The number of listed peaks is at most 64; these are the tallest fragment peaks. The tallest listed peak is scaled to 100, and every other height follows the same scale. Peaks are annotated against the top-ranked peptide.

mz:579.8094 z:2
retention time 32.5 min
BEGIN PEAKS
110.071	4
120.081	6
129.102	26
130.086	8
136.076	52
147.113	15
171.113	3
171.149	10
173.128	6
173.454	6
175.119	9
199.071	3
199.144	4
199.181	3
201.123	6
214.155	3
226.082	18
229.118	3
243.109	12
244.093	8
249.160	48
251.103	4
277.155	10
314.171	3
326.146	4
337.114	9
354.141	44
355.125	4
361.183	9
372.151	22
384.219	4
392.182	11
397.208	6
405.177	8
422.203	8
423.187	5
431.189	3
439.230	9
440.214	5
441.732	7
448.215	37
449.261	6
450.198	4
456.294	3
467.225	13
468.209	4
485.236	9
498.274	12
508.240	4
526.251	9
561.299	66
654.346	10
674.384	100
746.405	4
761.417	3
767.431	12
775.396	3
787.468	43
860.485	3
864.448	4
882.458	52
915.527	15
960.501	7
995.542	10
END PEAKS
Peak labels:
129.102 → y(1)-H2O
130.086 → y(1)-NH3
136.076 → imm(Y)
147.113 → y(1)
249.160 → a(2)
277.155 → b(2)
384.219 → y(6)^2
392.182 → b(3)
397.208 → y(3)
441.732 → y(7)^2
498.274 → y(8)^2
508.240 → y(4)-H2O
526.251 → y(4)
654.346 → y(5)
767.431 → y(6)
864.448 → y(7)-H2O
882.458 → y(7)
995.542 → y(8)
Match: YLDLKESYK
Confidence in the match: high, 90%
Lower-ranked matches: none found
Monoisotopic mass: 1157.5968 Da
Precursor mass error: +6.4 ppm
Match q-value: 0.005
Species: Sulfurospirillum multivorans
Observed mass: 1157.604 Da
Likely also present: ENQIIISGER, 2+, precursor 579.81. Ions: y(1) 175.119, b(2) 244.093, y(3) 361.183, b(3) 372.151, y(4) 448.215, b(4) 485.236, y(5) 561.299, y(6) 674.384, y(7) 787.468, y(8) 915.527

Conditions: The study's record names Sulfurospirillum multivorans and Sulfurospirillum cavolei NBRC 109482. Experimental condition: material: cells; extract: crude extract, short SDS gel cleanup. The peptides come from proteins digested with trypsin. Acquired on Orbitrap Fusion with HCD.